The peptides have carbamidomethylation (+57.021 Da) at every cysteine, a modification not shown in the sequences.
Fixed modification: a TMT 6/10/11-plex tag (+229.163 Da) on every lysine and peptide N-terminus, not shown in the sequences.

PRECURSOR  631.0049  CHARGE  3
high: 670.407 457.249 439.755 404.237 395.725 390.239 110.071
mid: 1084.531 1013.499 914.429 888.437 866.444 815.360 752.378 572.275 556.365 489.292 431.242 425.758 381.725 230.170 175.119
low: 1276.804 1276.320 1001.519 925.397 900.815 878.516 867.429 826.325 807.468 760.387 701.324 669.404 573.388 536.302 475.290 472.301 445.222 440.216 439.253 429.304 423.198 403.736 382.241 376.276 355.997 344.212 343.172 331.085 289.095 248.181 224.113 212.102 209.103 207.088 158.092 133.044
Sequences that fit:
  NIVNHAVVNEDPNAR: secure, 99%
Explained intensity: 81%; Bonds covered: 11 of 14; Precursor neutral mass: 1889.993 Da; Residues whose order the peaks leave open: I2-V3, P12-A14
Assigned peaks:
y1	175.119
y4	457.249
y5	572.275
y6	701.324
y7	815.360
y8	914.429
y9	1013.499
y10	1084.531
b1	344.212
b3	556.365
b4	670.407
b5	807.468
b5++	404.237
b6	878.516
b6++	439.755
b7++	489.292
y1-NH3	158.092
y3-NH3	343.172
b5-NH3++	395.725
b6-NH3++	431.242
a2	429.304
internal HA	209.103
internal PN	212.102
immonium H	110.071
intact tag	230.170

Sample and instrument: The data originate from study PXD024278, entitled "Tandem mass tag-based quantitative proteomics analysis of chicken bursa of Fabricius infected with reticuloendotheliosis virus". The analysed material came from Gallus gallus. The sample: strain: specific-pathogen-free chicken; material: bursa of Fabricius; fraction: 8. Protein digestion was performed with trypsin. MS/MS on Q Exactive Plus, fragmentation by HCD.